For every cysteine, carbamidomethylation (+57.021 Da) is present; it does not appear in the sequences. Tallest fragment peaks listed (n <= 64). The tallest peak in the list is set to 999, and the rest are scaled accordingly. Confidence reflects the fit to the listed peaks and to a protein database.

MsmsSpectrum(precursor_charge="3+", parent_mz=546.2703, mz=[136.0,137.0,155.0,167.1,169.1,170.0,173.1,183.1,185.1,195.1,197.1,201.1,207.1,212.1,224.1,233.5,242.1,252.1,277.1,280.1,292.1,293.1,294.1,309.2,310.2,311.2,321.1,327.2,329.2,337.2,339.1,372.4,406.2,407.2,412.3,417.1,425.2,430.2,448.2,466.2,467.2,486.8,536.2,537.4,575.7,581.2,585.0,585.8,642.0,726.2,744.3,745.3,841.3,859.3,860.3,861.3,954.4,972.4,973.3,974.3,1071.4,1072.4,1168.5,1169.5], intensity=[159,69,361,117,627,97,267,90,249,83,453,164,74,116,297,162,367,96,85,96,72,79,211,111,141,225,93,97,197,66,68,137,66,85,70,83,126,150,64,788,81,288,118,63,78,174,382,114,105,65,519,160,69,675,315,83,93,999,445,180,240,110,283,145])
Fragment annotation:
185.1 y1
329.2 y3
466.2 y4
581.2 y5
744.3 y6
859.3 y7
430.2 y7^2+
972.4 y8
486.8 y8^2+
1071.4 y9
536.2 y9^2+
1168.5 y10
585.0 y10^2+
642.0 y11^2+
155.0 b2
242.1 b3
167.1 y1-H2O
311.2 y3-H2O
448.2 y4-H2O
726.2 y6-H2O
841.3 y7-H2O
954.4 y8-H2O
575.7 y10-H2O^2+
224.1 b3-H2O
337.2 b4-H2O
136.0 Y immonium
467.2 y4 iso1
745.3 y6 iso1
860.3 y7 iso1
973.3 y8 iso1
1072.4 y9 iso1
1169.5 y10 iso1
Peptide candidates:
* GPSLNPVLDYDHGSR(+10): 99%
Elemental formula: C64[13C]6H107N17[15N]4O24
Explained intensity: 66%
Bonds covered: 12 of 14
Source protein: Matrin-3 (MATR3, P43243)
Protein positions: 193-207
Taxon: Homo sapiens

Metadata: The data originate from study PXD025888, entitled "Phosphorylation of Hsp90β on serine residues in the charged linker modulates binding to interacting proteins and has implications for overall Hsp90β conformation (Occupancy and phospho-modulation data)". Material from Homo sapiens was analysed. The mass spectrometer used for acquisition was Orbitrap Fusion. Expect fragment mass errors of up to 0.5 m/z.